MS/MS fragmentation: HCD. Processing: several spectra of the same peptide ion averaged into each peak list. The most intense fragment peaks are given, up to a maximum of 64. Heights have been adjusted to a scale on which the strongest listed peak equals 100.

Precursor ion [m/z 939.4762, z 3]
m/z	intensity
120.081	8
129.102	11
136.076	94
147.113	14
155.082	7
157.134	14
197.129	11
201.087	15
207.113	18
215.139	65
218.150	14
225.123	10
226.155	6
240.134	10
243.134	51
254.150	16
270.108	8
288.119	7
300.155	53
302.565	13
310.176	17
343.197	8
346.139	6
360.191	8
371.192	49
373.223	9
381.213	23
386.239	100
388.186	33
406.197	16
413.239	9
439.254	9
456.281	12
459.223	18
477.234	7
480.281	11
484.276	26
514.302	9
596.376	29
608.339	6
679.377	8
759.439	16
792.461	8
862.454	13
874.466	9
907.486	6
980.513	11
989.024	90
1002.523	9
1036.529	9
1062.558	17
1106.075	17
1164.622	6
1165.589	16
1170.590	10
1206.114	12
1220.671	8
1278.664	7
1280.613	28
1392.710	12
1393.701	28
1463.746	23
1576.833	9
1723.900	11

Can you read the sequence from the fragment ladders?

Since the precursor at m/z 939.4762 has charge 3+, its neutral mass is 2815.407 Da.

We read the y series from the C-terminus, starting from water plus a proton (19.018):
y1 147.113: +128.095 = K
y2 310.176: +163.063 = Y
y3 381.213: +71.037 = A
y4 480.281: +99.068 = V
y5 608.339: +128.058 = Q
y6 679.377: +71.038 = A
y7 792.461: +113.084 = L/I
y8 907.486: +115.025 = D
y9 1036.529: +129.043 = E
y10 1164.622: +128.093 = K
y11 1278.664: +114.042 = N
y12 1392.710: +114.046 = N
y13 1463.746: +71.036 = A
y14 1576.833: +113.087 = L/I
y15 1723.900: +147.067 = F
Final y -> MH+: 1092.51 = residues not identified by this step

b series, N-terminal end first, starting from the mass of a proton (1.007):
b2 243.134: +242.127 = a gap that may be E + L/I, or K + N (this step gives no order)
b3 406.197: +163.063 = Y
b4 477.234: +71.037 = A

From b 477.234, y 1723.900 and the neutral mass: 616.29 = residues not identified by this step

Sequence with mass gaps: [gap 242.127]YA[gap 616.29]FLANNKEDLAQVAYK. Leu and Ile weigh the same, so both are written L.

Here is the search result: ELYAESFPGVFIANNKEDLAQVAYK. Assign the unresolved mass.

242.127 = EL (calculated 242.127)
616.29 = ESFPGV (calculated 616.286)
Its calculated mass is 2815.407 Da, and the precursor gives 2815.407.

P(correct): 0.99
Assigned peaks: 147.11 -> y1 +K; 310.18 -> y2 +Y; 381.21 -> y3 +A; 480.28 -> y4 +V; 608.34 -> y5 +Q; 679.38 -> y6 +A; 792.46 -> y7 +L; 907.49 -> y8 +D; 1036.53 -> y9 +E; 1164.62 -> y10 +K; 1278.66 -> y11 +N; 1392.71 -> y12 +N; 1463.75 -> y13 +A; 1576.83 -> y14 +I; 1723.90 -> y15 +F; 862.45 -> y15^2+; 989.02 -> y18^2+ +PGV; 1062.56 -> y19^2+ +F; 1106.08 -> y20^2+ +S; 1170.59 -> y21^2+ +E; 1206.11 -> y22^2+ +A; 243.13 -> b2 +EL; 406.20 -> b3 +Y; 477.23 -> b4 +A; 129.10 -> y1-18; 980.51 -> y18-17^2+; 225.12 -> b2-18; 388.19 -> b3-18; 459.22 -> b4-18; 215.14 -> a2; 155.08 -> int. PG; 201.09 -> int. AE; 254.15 -> int. PGV; 270.11 -> int. AES-18; 288.12 -> int. AES; 300.16 -> int. DLA; 514.30 -> int. PGVFI; 120.08 -> F immonium; 136.08 -> Y immonium